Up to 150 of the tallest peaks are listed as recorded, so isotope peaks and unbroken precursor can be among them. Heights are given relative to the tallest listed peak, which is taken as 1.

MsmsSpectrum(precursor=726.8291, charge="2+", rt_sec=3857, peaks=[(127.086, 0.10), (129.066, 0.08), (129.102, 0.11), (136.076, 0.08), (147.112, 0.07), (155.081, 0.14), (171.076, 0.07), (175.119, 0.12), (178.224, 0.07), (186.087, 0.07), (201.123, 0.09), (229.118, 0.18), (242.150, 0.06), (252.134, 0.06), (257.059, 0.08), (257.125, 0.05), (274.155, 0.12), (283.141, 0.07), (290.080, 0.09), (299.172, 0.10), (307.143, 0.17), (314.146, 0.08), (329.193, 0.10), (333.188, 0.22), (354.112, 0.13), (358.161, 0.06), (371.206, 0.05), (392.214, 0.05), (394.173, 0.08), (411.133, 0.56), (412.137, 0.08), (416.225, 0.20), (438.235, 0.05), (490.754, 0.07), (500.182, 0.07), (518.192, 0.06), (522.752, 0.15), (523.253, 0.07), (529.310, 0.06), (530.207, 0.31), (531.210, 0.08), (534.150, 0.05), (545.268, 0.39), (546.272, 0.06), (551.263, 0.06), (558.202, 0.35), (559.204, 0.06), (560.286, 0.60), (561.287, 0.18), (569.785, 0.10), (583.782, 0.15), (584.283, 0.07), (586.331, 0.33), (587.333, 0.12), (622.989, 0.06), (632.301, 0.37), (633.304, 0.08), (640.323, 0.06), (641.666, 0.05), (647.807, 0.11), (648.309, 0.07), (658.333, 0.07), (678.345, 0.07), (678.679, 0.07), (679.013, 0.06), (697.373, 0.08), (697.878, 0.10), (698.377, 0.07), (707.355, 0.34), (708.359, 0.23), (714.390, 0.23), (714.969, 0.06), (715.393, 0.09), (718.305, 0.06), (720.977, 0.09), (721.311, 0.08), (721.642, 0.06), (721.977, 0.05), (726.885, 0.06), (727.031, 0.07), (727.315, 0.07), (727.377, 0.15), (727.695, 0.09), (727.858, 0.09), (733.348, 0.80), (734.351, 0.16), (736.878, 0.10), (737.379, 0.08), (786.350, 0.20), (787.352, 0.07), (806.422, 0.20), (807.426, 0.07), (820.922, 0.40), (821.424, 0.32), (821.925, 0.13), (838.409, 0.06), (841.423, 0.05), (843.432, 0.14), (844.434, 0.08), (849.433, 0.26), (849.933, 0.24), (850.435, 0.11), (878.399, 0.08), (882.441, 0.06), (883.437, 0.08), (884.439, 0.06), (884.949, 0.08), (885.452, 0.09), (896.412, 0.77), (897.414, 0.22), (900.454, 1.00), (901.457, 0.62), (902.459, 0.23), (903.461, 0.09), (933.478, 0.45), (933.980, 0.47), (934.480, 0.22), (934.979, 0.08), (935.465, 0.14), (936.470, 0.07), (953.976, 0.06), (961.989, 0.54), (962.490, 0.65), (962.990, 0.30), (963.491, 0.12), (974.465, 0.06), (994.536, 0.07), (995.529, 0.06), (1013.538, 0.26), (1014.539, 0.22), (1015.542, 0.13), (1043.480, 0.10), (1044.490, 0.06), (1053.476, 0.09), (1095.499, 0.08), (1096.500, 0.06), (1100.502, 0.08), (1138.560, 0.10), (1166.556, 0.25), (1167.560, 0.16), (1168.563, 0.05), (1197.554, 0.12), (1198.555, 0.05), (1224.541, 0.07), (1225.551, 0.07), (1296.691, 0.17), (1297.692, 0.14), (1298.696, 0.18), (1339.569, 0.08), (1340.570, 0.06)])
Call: IDEC[Carbamidomethyl]EVFPGVC[Carbamidomethyl]K (90%)
PTMs: carbamidomethylation on C4 and carbamidomethylation on C11; Formula: C62H97N15O21S2; Explained intensity: 13%; Cleavages seen: 9 of 11; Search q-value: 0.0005; Protein: Fibrillin-1 (FBN1, P35555); Protein positions: 911-922; Protein's organism: Homo sapiens
Peaks accounted for:
m/z 129.102: y1-H2O
m/z 147.112: y1
m/z 201.123: a2
m/z 229.118: b2
m/z 307.143: y2
m/z 358.161: b3
m/z 500.182: b4-H2O
m/z 518.192: b4
m/z 560.286: y5
m/z 561.287: y5 iso1
m/z 707.355: y6
m/z 708.359: y6 iso1
m/z 806.422: y7
m/z 807.426: y7 iso1
m/z 935.465: y8
m/z 936.470: y8 iso1
m/z 1095.499: y9
m/z 1096.500: y9 iso1
m/z 1224.541: y10
m/z 1225.551: y10 iso1
m/z 1339.569: y11
m/z 1340.570: y11 iso1

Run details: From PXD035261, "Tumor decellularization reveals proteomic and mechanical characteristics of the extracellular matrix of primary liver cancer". Sample source (organism): Homo sapiens. Enzyme used for proteolysis: trypsin. The spectra come from Orbitrap Fusion Lumos, and fragmentation was by HCD.